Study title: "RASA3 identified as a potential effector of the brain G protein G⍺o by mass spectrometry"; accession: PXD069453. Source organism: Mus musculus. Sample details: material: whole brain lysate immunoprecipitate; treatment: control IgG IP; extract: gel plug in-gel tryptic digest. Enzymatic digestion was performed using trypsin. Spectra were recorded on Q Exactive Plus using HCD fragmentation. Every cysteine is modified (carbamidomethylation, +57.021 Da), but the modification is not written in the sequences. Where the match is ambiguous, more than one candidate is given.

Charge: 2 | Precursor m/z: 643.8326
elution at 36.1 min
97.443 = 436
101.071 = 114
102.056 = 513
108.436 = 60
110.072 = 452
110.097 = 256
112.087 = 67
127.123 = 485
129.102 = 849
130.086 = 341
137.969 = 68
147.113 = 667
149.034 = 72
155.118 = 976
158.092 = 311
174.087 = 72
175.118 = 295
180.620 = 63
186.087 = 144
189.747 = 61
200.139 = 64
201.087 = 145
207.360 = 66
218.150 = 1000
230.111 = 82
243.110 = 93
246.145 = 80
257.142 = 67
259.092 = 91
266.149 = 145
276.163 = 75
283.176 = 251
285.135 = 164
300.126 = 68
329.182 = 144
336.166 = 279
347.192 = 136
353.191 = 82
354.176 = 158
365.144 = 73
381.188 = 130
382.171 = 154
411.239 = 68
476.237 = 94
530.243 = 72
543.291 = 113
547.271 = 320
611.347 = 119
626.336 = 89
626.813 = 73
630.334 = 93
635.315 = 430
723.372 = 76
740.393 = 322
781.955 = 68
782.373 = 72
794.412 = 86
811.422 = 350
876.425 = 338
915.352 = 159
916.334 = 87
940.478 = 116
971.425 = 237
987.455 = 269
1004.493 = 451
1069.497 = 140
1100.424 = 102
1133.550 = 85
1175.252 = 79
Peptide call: (+26.02)-KQQSLEAEEAK
Assignment confidence: 80%
Alternative assignments: nothing close
Measured neutral mass: 1285.651 Da
Peak annotations: y1 at 147.11, y2 at 218.15, y3 at 347.19, y4 at 476.24, y5 at 547.27, y8 at 876.43, y9 at 1004.49, b1 at 155.12, b2 at 283.18, b3 at 411.24, b5 at 611.35, b6 at 740.39, b7 at 811.42, b8 at 940.48, b9 at 1069.50, y1-H2O at 129.10, y1-NH3 at 130.09, y2-H2O at 200.14, y3-H2O at 329.18, y5-NH3 at 530.24, y9-NH3 at 987.46, b2-NH3 at 266.15, b6-NH3 at 723.37, b7-NH3 at 794.41, a1 at 127.12, p-NH3(2+) at 635.32, EA internal at 201.09, EE internal at 259.09, Imm-Q at 101.07, Imm-E at 102.06